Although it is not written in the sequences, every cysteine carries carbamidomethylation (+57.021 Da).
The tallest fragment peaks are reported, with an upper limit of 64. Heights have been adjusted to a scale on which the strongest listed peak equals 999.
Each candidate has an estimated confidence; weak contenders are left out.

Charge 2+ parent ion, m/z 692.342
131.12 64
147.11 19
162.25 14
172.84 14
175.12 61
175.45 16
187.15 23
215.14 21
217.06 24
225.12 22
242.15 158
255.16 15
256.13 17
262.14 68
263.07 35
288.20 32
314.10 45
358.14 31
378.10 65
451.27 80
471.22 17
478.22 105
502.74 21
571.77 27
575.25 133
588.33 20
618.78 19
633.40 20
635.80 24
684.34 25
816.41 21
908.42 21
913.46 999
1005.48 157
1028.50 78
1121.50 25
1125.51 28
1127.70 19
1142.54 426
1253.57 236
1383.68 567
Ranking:
- IQNDPNNHYLR [0.99]
PTMs: none; Calculated mass: 1382.6691 Da; Backbone bonds with an ion: 9 of 10; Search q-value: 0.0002; Order taken from the database: none
Fragment ions:
131.12 64 ?
147.11 19 ?
162.25 14 ?
172.84 14 ?
175.12 61 y1
175.45 16 ?
187.15 23 ?
215.14 21 ?
217.06 24 ?
225.12 22 b2-NH3
242.15 158 b2
255.16 15 ?
256.13 17 ?
262.14 68 ?
263.07 35 ?
288.20 32 y2
314.10 45 ?
358.14 31 internal-QND
378.10 65 ?
451.27 80 y3
471.22 17 b4
478.22 105 ?
502.74 21 ?
571.77 27 y9++
575.25 133 ?
588.33 20 y4
618.78 19 ?
633.40 20 ?
635.80 24 y10++
684.34 25 ?
816.41 21 y6
908.42 21 ?
913.46 999 y7
1005.48 157 ?
1028.50 78 y8
1121.50 25 ?
1125.51 28 y9-NH3
1127.70 19 ?
1142.54 426 y9
1253.57 236 y10-NH3
1383.68 567 precursor

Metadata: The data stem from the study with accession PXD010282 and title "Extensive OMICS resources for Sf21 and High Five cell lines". Species in the dataset: Spodoptera frugiperda and Trichoplusia ni. The sample: strain: High Five; material: cells; extract: tryptic peptides, high pH reversed-phase prefractionated; method: MaxQuant Andromeda peak list, HCD FTMS. enzyme=trypsin. Note that fragments of known charge are reported as if singly charged.